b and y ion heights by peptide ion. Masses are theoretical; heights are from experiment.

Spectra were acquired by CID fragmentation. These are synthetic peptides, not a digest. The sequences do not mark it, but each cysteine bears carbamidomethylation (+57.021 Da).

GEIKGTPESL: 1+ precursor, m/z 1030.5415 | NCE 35
973.520  1% [y9]
899.447  25% [b9]
844.477  79% [y8]
812.415  21% [b8]
731.393  39% [y7]
683.372  2% [b7]
603.298  6% [y6]
586.320  100% [b6]
546.277  4% [y5]
485.272  6% [b5]
445.229  23% [y4]
428.250  4% [b4]
348.177  1% [y3]
300.155  1% [b3]

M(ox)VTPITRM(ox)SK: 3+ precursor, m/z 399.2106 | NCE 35
848.466  1% [y7]
751.413  1% [y6]
659.343  1% [b6]
638.329  1% [y5]
558.296  1% [b5]
537.281  1% [y4]
525.260  20% [b9++]
524.795  20% [y9++]
475.260  100% [y8++]
445.212  1% [b4]
424.737  35% [y7++]
408.226  1% [b7++]
381.180  59% [y3]
376.210  3% [y6++]
348.159  3% [b3]
319.668  16% [y5++]
269.144  2% [y4++]
247.111  9% [b2]
234.145  1% [y2]
191.094  1% [y3++]
147.113  1% [y1]

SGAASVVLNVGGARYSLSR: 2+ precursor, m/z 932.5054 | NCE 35
1719.950  1% [y17]
1689.892  100% [b18]
1648.913  1% [y16]
1602.860  22% [b17]
1577.876  4% [y15]
1490.844  5% [y14]
1489.776  15% [b16]
1402.744  20% [b15]
1391.775  27% [y13]
1292.707  34% [y12]
1239.680  70% [b14]
1179.623  35% [y11]
1083.579  10% [b13]
1065.580  26% [y10]
1012.542  7% [b12]
966.512  44% [y9]
955.521  7% [b11]
909.490  78% [y8]
898.499  57% [b10]
888.989  52% [y18++]
860.479  32% [y17++]
852.469  23% [y7]
845.450  11% [b18++]
824.960  39% [y16++]
799.431  21% [b9]
789.442  24% [y15++]
781.432  26% [y6]
745.926  36% [y14++]
701.875  7% [b15++]
696.391  52% [y13++]
685.388  15% [b8]
646.857  23% [y12++]
625.330  72% [y5]
620.344  6% [b14++]
590.315  14% [y11++]
572.304  15% [b7]
533.294  10% [y10++]
473.235  16% [b6]
462.267  26% [y4]
375.235  9% [y3]
374.167  10% [b5]
287.135  5% [b4]
262.151  2% [y2]

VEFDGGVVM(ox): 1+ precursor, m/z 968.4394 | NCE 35
869.371  1% [y8]
803.393  100% [b8]
740.328  34% [y7]
704.325  88% [b7]
605.257  18% [b6]
593.260  10% [y6]
548.235  1% [b5]
491.214  8% [b4]
478.233  10% [y5]
421.212  3% [y4]
376.187  4% [b3]
364.190  2% [y3]

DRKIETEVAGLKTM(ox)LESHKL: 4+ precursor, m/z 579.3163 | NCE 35
1215.677  1% [y10]
1212.658  3% [b11]
1102.593  1% [y9]
1042.553  1% [b9]
974.498  5% [y8]
971.516  4% [b8]
959.501  5% [b17++]
901.472  2% [y16++]
873.450  17% [y7]
872.447  32% [b7]
851.464  3% [b15++]
836.951  3% [y15++]
794.922  8% [b14++]
786.427  26% [y14++]
743.405  10% [b6]
733.744  9% [y19+++]
728.388  62% [b19+++]
726.414  14% [y6]
721.905  35% [y13++]
685.690  29% [b18+++]
681.710  13% [y18+++]
672.371  100% [y12++]
670.880  18% [b12++]
642.357  27% [b5]
640.003  15% [b17+++]
639.012  14% [y17+++]
636.853  67% [y11++]
613.330  6% [y5]
610.992  11% [b16+++]
608.342  16% [y10++]
606.833  36% [b11++]
601.317  10% [y16+++]
550.291  32% [b10++]
530.284  33% [b14+++]
521.780  40% [b9++]
513.314  33% [b4]
487.752  27% [y8++]
486.261  36% [b8++]
484.288  16% [y4]
481.606  25% [y13+++]
447.589  4% [b12+++]
436.727  22% [b7++]
424.904  4% [y11+++]
400.230  6% [b3]
397.256  7% [y3]
372.206  8% [b6++]
368.202  3% [y9+++]
367.196  2% [b10+++]
348.189  5% [b9+++]
325.504  2% [y8+++]
321.682  7% [b5++]
291.487  1% [b7+++]
272.135  5% [b2]
260.197  10% [y2]
257.161  2% [b4++]
248.473  3% [b6+++]
205.115  2% [y5+++]
199.132  4% [y3++]
171.776  1% [b4+++]

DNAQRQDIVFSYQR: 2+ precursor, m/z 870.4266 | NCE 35
1565.734  3% [b13]
1437.676  2% [b12]
1311.680  1% [y10]
1274.612  2% [b11]
1187.580  5% [b10]
1155.579  8% [y9]
1040.512  7% [b9]
1027.521  5% [y8]
941.444  4% [b8]
912.494  39% [y7]
828.359  31% [b7]
812.913  100% [y13++]
799.410  6% [y6]
755.892  4% [y12++]
720.373  1% [y11++]
713.333  9% [b6]
700.341  9% [y5]
585.274  2% [b5]
578.293  1% [y9++]
553.273  5% [y4]
466.241  1% [y3]
456.751  1% [y7++]
429.173  1% [b4]
303.178  1% [y2]
301.114  1% [b3]